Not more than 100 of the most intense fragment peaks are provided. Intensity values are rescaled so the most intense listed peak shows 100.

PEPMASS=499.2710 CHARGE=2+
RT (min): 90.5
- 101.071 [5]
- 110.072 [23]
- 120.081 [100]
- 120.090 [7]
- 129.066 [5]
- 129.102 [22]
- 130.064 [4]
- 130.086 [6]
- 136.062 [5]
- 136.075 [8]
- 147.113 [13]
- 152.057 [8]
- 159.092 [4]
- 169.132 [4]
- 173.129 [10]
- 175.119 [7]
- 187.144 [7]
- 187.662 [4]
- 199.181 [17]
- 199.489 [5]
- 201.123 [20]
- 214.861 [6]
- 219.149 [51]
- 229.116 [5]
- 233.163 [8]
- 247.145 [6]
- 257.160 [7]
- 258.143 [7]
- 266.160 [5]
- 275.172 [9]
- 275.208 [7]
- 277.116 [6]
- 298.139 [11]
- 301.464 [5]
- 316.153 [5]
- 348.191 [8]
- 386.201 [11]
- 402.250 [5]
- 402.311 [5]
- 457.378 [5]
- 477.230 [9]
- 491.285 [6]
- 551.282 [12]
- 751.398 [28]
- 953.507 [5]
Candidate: FVSLFEQK (95%)
Mods: none; Calculated mass: 996.5280 Da; Mass error: -0.6 ppm; Bonds covered: 4 of 7; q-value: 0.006; Precursor neutral mass: 996.527 Da
Interpreted peaks:
147.113 y1
275.172 y2
551.282 y4
751.398 y6
247.145 b2
129.102 y1-H2O
130.086 y1-NH3
257.160 y2-H2O
258.143 y2-NH3
386.201 y3-H2O
219.149 a2
173.129 int(SL-CO)
201.123 int(SL)
277.116 int(FE)
348.191 int(SLF)
477.230 int(SLFE)
101.071 imm. Q
120.081 imm. F

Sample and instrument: The sample was sourced from Sus scrofa domesticus. The peptides result from digestion with trypsin. Instrument and fragmentation method: Q Exactive HF, HCD.